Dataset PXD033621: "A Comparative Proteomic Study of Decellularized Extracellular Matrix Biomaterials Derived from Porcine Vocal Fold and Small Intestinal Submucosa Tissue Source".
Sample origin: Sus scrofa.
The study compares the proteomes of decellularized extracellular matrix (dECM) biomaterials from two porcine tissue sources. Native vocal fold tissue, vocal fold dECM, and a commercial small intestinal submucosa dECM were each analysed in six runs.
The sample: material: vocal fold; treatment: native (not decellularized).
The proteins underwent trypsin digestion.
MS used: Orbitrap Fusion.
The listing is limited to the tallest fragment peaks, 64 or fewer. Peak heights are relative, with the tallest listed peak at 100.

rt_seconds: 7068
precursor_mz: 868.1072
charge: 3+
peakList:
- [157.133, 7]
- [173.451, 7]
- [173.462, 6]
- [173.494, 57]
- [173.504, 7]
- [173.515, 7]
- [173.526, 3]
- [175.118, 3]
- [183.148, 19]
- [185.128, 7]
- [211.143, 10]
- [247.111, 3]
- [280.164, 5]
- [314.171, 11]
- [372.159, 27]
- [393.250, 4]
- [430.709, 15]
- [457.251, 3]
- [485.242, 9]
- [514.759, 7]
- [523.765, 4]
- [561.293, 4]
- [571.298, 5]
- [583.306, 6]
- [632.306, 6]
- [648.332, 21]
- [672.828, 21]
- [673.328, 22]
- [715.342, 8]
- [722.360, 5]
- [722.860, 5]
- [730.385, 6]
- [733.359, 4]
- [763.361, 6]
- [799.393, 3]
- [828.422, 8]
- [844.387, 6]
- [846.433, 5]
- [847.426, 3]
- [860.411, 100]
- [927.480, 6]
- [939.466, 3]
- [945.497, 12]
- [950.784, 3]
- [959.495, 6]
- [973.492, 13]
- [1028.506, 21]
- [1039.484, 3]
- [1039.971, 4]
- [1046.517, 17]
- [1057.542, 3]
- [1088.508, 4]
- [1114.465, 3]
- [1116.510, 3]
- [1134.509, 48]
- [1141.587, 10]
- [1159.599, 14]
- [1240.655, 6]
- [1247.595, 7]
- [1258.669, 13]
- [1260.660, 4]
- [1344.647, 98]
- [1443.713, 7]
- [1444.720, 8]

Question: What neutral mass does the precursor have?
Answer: With 1.00728 as the proton mass, (m/z − 1.00728) × 3 = 2601.300 Da.

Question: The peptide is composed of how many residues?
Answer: A total of 24 residues.

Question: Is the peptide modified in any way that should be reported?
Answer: Yes. Mods: carboxymethylation on C15.

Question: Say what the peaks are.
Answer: a2 = 157.133, y1 = 175.118, internal PI-CO = 183.148, b2 = 185.128, internal PI = 211.143, b3 = 314.171, internal PIC[Carboxymethyl] = 372.159, y8^2 = 430.709, internal PIC[Carboxymethyl]L = 485.242, y5 = 561.293, b6 = 583.306, internal PATFSQ = 632.306, y6 = 648.332, y12^2 = 672.828, y12^2 M+1 = 673.328, y13^2 = 722.360, y13^2 M+1 = 722.860, y7 = 763.361, b8-H2O = 799.393, y8 = 860.411, y9 = 973.492, b10-H2O = 1028.506, b10 = 1046.517, y10 = 1134.509, b11-H2O = 1141.587, b11 = 1159.599, b12-H2O = 1240.655, y11 = 1247.595, b12 = 1258.669, y12 = 1344.647, y13 = 1443.713, y13 M+1 = 1444.720

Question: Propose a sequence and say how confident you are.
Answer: LAEPATFSQTIVPIC[Carboxymethyl]LPDSGLSER
Est. probability: 0.99

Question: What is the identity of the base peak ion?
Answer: The peak at m/z 860.411 is y8: the last 8 residues (PDSGLSER), charge 1+.

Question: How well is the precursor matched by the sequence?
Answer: Theoretical m/z = 868.1071, thus error = +0.1 ppm.